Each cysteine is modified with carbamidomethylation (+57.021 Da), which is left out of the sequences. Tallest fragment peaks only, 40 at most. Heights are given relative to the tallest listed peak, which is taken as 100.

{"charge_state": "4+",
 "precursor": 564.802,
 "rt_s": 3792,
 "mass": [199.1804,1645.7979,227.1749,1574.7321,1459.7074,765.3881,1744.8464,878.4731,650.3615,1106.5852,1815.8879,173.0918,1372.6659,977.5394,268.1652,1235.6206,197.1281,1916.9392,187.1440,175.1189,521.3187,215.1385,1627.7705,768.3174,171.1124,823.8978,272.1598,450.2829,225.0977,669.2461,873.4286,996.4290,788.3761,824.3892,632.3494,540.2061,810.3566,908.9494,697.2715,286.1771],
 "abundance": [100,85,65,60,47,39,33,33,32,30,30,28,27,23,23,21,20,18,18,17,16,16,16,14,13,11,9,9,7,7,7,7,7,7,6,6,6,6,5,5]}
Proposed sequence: LLLTAVAN(deam)SHEEVIDEAFKR 90%
PTMs: deamidation on N8; Elemental formula: C100H162N26O33; Calculated mass: 2255.1798 Da; Matched intensity: 79%; Protein: Leukotriene A-4 hydrolase homolog (SMACR_09169, A0A8S9A0X3); Location: 806-825; Observed mass: 2255.179 Da
Ions assigned:
- a2+, 199.1804
- b2+, 227.1749
- y13+, 1574.7321
- y12+, 1459.7074
- y6+, 765.3881
- y15+, 1744.8464
- y7+, 878.4731
- y5+, 650.3615
- y9+, 1106.5852
- y16+, 1815.8879
- int(TA), 173.0918
- y8+, 977.5394
- int(LTA-H2O), 268.1652
- y10+, 1235.6206
- int(LT-H2O), 197.1281
- y17+, 1916.9392
- int(LT-CO), 187.1440
- y1+, 175.1189
- y4+, 521.3187
- int(LT), 215.1385
- y14-H2O+, 1627.7705
- int(AV), 171.1124
- int(TAV), 272.1598
- y3+, 450.2829
- int(SH), 225.0977
- y5-H2O+, 632.3494
- int(LTA), 286.1771

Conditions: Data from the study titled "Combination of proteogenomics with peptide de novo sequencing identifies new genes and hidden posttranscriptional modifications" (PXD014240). Biological source: Sordaria macrospora. Sample details: strain: R19027 (wild type); genotype: wild type; genome: PRJNA391581; material: mycelium; time: 7 days; medium: BMM liquid medium; method: trypsin digestion, pH 8. Protease: trypsin.